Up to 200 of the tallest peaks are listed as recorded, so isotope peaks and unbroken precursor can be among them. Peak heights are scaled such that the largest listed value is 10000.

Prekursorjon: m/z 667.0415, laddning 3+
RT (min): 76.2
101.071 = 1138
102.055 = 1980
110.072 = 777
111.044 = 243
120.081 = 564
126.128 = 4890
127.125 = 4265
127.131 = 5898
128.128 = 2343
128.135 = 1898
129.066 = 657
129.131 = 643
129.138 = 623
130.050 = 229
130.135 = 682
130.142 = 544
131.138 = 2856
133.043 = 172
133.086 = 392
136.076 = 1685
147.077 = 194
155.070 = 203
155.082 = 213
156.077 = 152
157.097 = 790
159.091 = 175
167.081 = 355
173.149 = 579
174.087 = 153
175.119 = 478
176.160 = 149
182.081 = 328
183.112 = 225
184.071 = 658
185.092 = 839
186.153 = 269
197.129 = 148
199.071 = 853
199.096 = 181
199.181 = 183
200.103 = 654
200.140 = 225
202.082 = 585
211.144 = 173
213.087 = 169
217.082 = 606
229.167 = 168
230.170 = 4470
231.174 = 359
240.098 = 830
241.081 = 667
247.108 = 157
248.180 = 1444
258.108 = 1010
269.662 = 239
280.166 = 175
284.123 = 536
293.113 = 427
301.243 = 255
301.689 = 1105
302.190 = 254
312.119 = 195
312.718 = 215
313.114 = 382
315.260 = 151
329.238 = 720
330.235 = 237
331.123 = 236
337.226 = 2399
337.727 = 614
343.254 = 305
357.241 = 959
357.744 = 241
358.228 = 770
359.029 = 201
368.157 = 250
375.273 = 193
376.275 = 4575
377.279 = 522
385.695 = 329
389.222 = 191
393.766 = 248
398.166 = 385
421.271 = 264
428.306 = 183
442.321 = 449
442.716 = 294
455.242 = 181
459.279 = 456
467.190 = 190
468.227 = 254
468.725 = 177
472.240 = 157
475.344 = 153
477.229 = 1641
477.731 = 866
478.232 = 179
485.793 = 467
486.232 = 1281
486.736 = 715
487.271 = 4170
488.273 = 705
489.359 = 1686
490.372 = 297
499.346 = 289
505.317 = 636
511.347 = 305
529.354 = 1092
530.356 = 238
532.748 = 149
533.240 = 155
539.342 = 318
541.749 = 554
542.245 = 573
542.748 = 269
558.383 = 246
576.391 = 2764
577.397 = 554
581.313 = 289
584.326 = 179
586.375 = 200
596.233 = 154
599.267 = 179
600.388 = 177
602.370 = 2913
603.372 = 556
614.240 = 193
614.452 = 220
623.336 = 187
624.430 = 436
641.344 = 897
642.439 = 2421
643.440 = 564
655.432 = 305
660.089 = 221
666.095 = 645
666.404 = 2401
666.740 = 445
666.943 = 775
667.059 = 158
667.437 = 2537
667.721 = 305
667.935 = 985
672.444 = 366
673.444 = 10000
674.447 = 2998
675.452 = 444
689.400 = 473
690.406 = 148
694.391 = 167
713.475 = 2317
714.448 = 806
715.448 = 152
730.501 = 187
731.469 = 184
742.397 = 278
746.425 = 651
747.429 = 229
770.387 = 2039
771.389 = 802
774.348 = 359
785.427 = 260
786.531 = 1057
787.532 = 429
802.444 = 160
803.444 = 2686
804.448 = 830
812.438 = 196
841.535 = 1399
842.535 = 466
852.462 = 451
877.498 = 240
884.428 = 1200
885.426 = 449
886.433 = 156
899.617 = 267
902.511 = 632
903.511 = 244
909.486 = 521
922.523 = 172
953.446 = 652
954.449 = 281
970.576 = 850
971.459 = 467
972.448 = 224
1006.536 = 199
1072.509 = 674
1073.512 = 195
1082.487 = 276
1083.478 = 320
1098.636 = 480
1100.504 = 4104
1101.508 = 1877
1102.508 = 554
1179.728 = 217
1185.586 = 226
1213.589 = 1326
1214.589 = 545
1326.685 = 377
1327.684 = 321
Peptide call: (+229.16)-QEPGENSEILPSLK(+229.16)
Posterior probability: 99%
Lower-ranked matches: nothing close
Formula: C82[13C]8H149N19[15N]2O29
Calculated mass: 1998.1039 Da
Error: -0.6 ppm
Backbone bonds with an ion: 13 of 13
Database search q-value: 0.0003
From protein: Glutathione peroxidase (GPX3, A0A8C0RBQ1)
Position in protein: 106-119
Measured neutral mass: 1998.103 Da
Ion assignments: {"673.444": "y4", "127.131": "reporter", "126.128": "reporter", "376.275": "y1", "230.170": "cleaved tag", "127.125": "reporter", "487.271": "b2", "1100.504": "b8", "674.447": "y4 iso1", "131.138": "reporter", "576.391": "y3", "337.226": "y4²⁺", "128.128": "reporter", "770.387": "b5", "102.055": "imm E", "128.135": "reporter", "1101.508": "b8 iso1", "489.359": "y2", "1213.589": "b9", "884.428": "b6", "101.071": "imm Q", "786.531": "y5", "641.344": "b4", "199.071": "internal SE-H2O", "185.092": "internal PS", "771.389": "b5 iso1", "157.097": "internal PS-CO", "358.228": "b1", "488.273": "b2 iso1", "130.135": "reporter", "1072.509": "a8", "184.071": "internal NS-H2O", "953.446": "b7-H2O", "129.131": "reporter", "129.138": "reporter", "337.727": "y4²⁺ iso1", "217.082": "internal SE", "202.082": "internal NS", "577.397": "y3 iso1", "1102.508": "b8 iso2", "1214.589": "b9 iso1", "130.142": "reporter", "284.123": "internal EPG", "377.279": "y1 iso1", "971.459": "b7", "459.279": "a2", "885.426": "b6 iso1", "675.452": "y4 iso2", "787.532": "y5 iso1", "398.166": "internal PGEN", "313.114": "internal ENS-H2O", "231.174": "cleaved tag iso1", "167.081": "internal PS-H2O", "1083.478": "b8-NH3", "655.432": "y4-H2O", "954.449": "b7-H2O iso1", "742.397": "a5", "1082.487": "b8-H2O", "899.617": "y6", "393.766": "y5²⁺", "558.383": "y3-H2O", "330.235": "a1", "331.123": "internal ENS", "1185.586": "a9", "155.082": "internal PG", "812.438": "y13-H2O²⁺", "1073.512": "a8 iso1", "614.240": "internal PGENSE", "623.336": "b4-H2O", "584.326": "b3", "211.144": "internal LP", "886.433": "b6 iso2", "174.087": "internal NS-CO"}
Probably co-isolated: (+229.16)-VLSLAQEQVGGSPEK(+229.16), 3+, precursor 667.39. Ions: b2 442.321, y2 505.317, b3 529.354, y3 602.370, b4 642.439, y4 689.400, b5 713.475, y5 746.425, y6 803.444, b6 841.535, y7 902.511, b7 970.576, b8 1098.636

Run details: The sample under study is from Canis lupus familiaris. The study profiles cerebrospinal fluid proteins in dogs with intervertebral disc herniation and in healthy control dogs, to find disease-related proteins and pathways. Nine affected and six healthy dogs were labelled with TMT 10-plex across two multiplexed experiments, each including a pooled internal standard. Metabolomics was done separately. CSF proteins (35 µg) reduced, alkylated, acetone-precipitated, trypsin-digested, TMT 10-plex labelled with pooled internal standard (131); nano-LC on 50 cm PepMap C18, 120 min gradient, Q Exactive Plus positive DDA Top8. Sample conditions: material: cerebrospinal fluid; multiplexed groups: intervertebral disc herniation and healthy control, with pooled internal standard. The digesting enzyme was trypsin. Measured on Q Exactive Plus.